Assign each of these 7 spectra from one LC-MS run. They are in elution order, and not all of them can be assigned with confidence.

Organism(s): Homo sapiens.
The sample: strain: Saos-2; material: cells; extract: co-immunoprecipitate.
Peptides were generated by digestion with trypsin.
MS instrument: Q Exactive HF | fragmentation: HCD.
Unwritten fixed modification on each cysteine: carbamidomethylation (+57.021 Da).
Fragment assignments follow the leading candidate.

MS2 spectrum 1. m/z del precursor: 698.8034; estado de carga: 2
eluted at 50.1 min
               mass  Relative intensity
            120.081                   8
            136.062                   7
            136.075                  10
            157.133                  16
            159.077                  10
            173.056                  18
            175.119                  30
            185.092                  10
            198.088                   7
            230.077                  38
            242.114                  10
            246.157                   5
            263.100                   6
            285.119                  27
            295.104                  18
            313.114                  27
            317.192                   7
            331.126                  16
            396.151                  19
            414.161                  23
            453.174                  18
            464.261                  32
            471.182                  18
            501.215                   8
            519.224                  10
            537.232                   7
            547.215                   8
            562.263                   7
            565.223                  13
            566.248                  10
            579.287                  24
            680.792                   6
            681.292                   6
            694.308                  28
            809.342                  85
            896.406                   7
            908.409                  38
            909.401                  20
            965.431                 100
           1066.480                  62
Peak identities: none made
Putative peptide: no peptide assigned

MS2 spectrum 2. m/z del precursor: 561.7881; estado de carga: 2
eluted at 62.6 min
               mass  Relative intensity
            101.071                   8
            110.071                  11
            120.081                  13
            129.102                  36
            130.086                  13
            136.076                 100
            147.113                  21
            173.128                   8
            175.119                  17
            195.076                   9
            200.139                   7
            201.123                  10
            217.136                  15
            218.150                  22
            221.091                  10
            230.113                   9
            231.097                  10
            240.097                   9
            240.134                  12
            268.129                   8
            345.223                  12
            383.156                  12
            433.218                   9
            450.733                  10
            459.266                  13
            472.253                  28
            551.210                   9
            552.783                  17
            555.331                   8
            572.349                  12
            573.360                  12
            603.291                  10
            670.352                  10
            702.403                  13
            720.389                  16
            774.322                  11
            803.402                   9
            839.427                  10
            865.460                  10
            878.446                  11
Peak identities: none made
Putative peptide: no reliable match

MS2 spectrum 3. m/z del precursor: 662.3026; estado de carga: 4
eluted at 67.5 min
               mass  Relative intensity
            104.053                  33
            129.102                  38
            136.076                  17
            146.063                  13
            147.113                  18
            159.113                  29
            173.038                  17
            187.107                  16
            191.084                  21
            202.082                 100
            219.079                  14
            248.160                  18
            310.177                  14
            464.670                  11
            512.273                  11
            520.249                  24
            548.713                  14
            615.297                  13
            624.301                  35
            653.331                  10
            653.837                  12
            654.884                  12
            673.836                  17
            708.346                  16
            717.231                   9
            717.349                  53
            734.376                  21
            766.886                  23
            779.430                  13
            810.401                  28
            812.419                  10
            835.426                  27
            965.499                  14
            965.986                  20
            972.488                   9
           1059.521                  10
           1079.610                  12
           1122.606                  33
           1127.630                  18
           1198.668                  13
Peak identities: none made
Putative peptide: no confident match

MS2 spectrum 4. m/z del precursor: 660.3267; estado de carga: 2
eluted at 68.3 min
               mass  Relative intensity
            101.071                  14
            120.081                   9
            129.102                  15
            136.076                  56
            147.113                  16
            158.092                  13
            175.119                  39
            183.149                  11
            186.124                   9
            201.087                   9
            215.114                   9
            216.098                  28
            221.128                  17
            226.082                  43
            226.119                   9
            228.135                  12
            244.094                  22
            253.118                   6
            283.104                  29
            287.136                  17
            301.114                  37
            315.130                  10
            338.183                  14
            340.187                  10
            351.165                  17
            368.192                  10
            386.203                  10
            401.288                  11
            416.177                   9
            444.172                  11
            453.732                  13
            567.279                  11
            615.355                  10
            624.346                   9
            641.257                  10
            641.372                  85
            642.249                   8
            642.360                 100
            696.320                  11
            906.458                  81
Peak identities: [(147.113, "y1 +K"), (567.279, "y4 +YQE"), (696.320, "y5 +E"), (906.458, "y7 +PL"), (453.732, "y7^2+"), (244.094, "b2 +EN"), (301.114, "b3 +G"), (129.102, "y1-H2O"), (386.203, "y3-H2O"), (226.082, "b2-H2O"), (283.104, "b3-H2O"), (216.098, "a2"), (340.187, "int(PLE)"), (101.071, "imm Q"), (136.076, "imm Y")]
Putative peptide: ENGLPLEYQEK, 95%
Error: -1.2 ppm
Intensity explained: 46%
Bond coverage: 6 of 10

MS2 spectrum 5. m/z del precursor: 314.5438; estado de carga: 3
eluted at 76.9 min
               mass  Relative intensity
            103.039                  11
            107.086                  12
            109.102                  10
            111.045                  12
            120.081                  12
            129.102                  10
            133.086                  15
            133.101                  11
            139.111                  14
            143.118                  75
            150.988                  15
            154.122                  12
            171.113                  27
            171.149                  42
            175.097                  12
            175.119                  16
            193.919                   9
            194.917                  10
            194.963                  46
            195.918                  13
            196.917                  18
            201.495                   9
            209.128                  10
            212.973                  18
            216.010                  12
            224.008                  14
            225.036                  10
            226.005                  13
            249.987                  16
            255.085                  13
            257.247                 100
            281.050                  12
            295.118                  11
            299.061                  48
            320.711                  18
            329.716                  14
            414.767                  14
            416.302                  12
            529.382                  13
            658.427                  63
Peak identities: [(175.119, "y1 +R"), (416.302, "y3 +IK"), (529.382, "y4 +I"), (658.427, "y5 +E"), (329.716, "y5^2+"), (414.767, "y7^2+ +GI"), (171.113, "b2 +IG"), (320.711, "y5-H2O^2+"), (143.118, "a2")]
Putative peptide: IGIEIIKR, 90%
Error: +2.8 ppm
Intensity explained: 31%
Bond coverage: 6 of 7

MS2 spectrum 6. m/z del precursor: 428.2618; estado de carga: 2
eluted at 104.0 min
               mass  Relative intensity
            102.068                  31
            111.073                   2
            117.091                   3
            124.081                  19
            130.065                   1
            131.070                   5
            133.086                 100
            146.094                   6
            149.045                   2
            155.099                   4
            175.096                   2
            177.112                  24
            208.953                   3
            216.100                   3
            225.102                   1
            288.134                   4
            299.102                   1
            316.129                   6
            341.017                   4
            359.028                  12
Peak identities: none made
Putative peptide: unknown

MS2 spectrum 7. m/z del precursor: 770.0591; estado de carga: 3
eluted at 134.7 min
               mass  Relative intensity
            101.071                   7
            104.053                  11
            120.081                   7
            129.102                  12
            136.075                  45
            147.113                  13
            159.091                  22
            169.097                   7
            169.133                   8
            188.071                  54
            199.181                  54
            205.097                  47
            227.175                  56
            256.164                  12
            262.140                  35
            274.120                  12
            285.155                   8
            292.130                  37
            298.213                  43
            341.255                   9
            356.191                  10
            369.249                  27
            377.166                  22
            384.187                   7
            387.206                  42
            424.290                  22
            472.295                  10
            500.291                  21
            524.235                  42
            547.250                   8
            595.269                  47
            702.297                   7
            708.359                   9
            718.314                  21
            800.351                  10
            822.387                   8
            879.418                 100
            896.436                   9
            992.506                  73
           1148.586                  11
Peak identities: none made
Putative peptide: none found